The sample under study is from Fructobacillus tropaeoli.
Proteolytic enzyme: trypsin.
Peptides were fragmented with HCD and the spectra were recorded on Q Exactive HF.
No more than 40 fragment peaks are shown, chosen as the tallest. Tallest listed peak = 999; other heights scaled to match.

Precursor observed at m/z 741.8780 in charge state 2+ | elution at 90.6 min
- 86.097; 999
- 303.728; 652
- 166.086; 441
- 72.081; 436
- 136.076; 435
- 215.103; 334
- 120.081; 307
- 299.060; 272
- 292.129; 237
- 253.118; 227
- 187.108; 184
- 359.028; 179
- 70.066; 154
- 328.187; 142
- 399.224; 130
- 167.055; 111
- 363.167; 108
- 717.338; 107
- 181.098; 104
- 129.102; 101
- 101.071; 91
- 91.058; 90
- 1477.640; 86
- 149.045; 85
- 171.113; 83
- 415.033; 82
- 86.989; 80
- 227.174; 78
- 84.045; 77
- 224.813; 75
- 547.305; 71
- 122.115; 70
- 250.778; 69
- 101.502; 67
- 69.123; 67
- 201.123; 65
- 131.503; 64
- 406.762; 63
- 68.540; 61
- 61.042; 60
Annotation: 166.086 (y(1)), 253.118 (y(2)), 215.103 (b(2)), 328.187 (b(3)), 399.224 (b(4)), 363.167 (y(3)-H2O), 187.108 (a(2)), 171.113 (AV internal), 292.129 (YQ internal), 72.081 (imm. V), 84.045 (imm. E-H2O), 86.097 (imm. L/I), 101.071 (imm. Q), 120.081 (imm. F), 136.076 (imm. Y)
Suggested sequence: DVLAELQAVYQSF
Confidence: leaning, 75%
Close rivals: another sequence or form (doubtful, 25%)
Neutral mass: 1481.741 Da